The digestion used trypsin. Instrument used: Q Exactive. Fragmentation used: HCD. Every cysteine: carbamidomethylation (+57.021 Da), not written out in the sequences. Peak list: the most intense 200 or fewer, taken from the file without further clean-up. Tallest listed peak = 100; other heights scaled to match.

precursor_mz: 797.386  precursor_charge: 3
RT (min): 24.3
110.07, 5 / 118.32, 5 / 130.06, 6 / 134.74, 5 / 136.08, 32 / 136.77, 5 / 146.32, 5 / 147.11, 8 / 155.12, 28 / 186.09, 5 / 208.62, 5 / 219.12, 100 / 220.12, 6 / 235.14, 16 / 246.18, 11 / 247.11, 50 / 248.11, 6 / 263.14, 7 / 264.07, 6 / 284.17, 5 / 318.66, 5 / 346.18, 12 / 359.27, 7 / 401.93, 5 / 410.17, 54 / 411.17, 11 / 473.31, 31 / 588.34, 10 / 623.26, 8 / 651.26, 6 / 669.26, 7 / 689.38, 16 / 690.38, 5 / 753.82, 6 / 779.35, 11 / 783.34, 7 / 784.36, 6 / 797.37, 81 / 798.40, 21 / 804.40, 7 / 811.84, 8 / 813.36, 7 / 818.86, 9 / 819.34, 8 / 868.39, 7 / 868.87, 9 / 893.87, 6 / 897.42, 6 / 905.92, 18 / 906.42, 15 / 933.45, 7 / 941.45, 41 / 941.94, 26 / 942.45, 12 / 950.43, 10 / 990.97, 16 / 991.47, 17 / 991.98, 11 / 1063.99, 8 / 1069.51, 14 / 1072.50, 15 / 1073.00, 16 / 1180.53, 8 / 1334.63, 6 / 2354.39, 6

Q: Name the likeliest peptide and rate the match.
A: M[Oxidation]VYVAGGNTFHQHQDTN[Deamidated]NLVK (probable)

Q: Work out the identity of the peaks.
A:
147.11 y1+
246.18 y2+
359.27 y3+
473.31 y4+
588.34 y5+
689.38 y6+
804.40 y7+
1069.51 y9+
1334.63 y11+
905.92 y16++
941.45 y17++
990.97 y18++
1072.50 y19++
247.11 b2+
410.17 b3+
1180.53 y10-NH3+
868.39 y15-H2O++
897.42 y16-NH3++
346.18 b3-CH4SO+
1063.99 b19-H2O++
219.12 a2+
186.09 AGG internal
235.14 VY-CO internal
263.14 VY internal
110.07 immonium H
136.08 immonium Y
220.12 a2+ iso1
411.17 b3+ iso1
690.38 y6+ iso1
906.42 y16++ iso1
991.47 y18++ iso1
991.98 y18++ iso2
1073.00 y19++ iso1

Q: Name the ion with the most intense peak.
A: The ion at m/z 219.12 is a2+, corresponding to the first 2 residues (MV), charge 1+, minus CO.

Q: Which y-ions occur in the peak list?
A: y1, y2, y3, y4, y5, y6, y7, y9, y11, y16, y17, y18 and y19.